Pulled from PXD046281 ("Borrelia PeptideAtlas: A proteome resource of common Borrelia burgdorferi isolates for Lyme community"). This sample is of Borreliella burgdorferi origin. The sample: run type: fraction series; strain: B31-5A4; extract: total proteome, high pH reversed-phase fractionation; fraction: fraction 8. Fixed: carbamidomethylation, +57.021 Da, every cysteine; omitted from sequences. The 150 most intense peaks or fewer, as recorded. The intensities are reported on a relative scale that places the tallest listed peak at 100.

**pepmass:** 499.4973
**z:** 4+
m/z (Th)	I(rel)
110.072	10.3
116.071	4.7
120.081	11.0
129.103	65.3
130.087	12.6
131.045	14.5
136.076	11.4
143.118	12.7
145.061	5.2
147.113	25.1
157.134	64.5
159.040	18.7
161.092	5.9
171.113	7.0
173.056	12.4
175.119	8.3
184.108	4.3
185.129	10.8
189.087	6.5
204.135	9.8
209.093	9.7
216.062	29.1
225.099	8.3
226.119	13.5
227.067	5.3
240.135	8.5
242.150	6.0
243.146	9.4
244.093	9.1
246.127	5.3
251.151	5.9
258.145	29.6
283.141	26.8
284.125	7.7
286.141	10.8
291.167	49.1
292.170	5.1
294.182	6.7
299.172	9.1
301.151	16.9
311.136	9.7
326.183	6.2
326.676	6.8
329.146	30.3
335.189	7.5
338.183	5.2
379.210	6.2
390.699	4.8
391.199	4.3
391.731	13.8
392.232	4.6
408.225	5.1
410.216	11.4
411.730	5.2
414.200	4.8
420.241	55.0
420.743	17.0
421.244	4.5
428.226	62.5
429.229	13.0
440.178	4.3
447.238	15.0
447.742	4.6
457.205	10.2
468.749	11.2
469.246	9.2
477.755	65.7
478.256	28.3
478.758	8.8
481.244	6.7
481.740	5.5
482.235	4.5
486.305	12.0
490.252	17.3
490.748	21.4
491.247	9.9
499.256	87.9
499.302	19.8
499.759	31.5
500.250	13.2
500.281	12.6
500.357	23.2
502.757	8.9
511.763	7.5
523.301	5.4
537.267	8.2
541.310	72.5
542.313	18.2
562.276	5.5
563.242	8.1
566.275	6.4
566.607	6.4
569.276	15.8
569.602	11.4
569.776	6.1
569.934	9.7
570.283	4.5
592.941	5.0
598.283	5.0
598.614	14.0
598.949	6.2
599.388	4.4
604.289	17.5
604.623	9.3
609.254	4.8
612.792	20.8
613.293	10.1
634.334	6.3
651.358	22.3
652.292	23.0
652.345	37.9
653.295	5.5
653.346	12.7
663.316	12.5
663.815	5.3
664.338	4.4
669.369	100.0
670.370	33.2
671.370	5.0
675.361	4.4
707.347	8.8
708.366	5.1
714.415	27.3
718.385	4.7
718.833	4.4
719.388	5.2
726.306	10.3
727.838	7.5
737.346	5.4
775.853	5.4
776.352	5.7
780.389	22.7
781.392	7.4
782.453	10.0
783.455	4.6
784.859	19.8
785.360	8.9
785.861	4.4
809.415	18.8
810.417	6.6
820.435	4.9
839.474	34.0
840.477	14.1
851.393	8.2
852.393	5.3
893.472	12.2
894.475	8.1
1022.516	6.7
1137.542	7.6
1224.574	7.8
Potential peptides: {"AINKNETSN[Deamidated]ELKDENFK": 0.99}
Theoretical neutral mass: 1993.9593 Da | Error: +0.4 ppm | Cleavages seen: 16 of 16 | Stretches of unproven order: none
Assignments: 147.113 y1+; 294.182 y2+; 408.225 y3+; 537.267 y4+; 652.292 y5+; 780.389 y6+; 390.699 y6++; 893.472 y7+; 447.238 y7++; 1022.516 y8+; 511.763 y8++; 1137.542 y9+; 569.276 y9++; 1224.574 y10+; 612.792 y10++; 663.316 y11++; 727.838 y12++; 784.859 y13++; 566.275 y14+++; 604.289 y15+++; 481.740 y16++++; 185.129 b2+; 299.172 b3+; 541.310 b5+; 129.103 y1-H2O+; 130.087 y1-NH3+; 502.757 y8-H2O++; 718.833 y12-H2O++; 775.853 y13-H2O++; 776.352 y13-NH3++; 523.301 b5-H2O+; 652.345 b6-H2O+; 326.676 b6-H2O++; 157.134 a2+; 120.081 imm(F); 391.199 y6++ iso1; 447.742 y7++ iso1; 542.313 b5+ iso1; 566.607 y14+++ iso1; 569.776 y9++ iso1; 570.283 y9++ iso2; 604.623 y15+++ iso1; 613.293 y10++ iso1; 653.295 y5+ iso1; 653.346 b6-H2O+ iso1; 663.815 y11++ iso1; 781.392 y6+ iso1; 785.360 y13++ iso1; 785.861 y13++ iso2; 894.475 y7+ iso1